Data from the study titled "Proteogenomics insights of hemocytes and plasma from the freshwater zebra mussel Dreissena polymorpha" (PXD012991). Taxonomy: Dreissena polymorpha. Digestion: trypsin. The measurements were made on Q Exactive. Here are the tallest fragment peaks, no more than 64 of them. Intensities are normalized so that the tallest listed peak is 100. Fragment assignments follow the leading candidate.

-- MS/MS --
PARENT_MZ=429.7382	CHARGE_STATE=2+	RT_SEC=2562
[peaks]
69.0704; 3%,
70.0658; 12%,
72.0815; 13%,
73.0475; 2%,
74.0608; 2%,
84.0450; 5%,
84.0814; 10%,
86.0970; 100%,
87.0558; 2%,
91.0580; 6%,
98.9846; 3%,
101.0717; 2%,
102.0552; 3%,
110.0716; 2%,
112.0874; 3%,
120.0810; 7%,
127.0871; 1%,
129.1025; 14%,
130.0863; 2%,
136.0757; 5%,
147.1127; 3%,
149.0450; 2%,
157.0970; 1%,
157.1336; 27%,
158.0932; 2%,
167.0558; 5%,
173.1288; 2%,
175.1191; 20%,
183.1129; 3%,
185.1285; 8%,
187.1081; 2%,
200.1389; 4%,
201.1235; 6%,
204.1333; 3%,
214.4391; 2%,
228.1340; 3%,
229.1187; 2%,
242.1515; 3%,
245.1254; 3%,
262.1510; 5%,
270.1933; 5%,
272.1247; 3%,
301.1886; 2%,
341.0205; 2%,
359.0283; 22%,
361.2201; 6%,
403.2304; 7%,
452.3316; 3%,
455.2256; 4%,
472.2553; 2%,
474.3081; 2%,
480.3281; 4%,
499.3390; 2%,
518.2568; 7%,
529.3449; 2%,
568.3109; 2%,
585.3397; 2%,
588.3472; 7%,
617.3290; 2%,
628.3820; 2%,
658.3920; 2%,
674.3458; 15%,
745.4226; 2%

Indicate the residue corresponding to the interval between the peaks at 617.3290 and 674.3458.
The gap equals 57.0168 and corresponds to glycine (G), which has a residue mass of 57.0215.

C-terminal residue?
That is arginine (R).

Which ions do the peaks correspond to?
175.12  y(1) +R
403.23  y(3) +ID
518.26  y(4) +D
617.33  y(5) +V
674.35  y(6) +G
185.13  b(2) +AL
242.15  b(3) +G
158.09  y(1)-NH3
157.13  a(2)
129.10  internal GV-CO
157.10  internal GV
201.12  internal DI-CO
229.12  internal DI
272.12  internal GVD
72.08  imm V
86.10  imm L/I
112.09  imm R-NH3

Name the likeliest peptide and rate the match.
ALGVDIDR [0.99]

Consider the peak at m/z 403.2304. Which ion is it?
The peak at m/z 403.2304 is assigned to y(3), which represents the last 3 residues (IDR), charge 1+.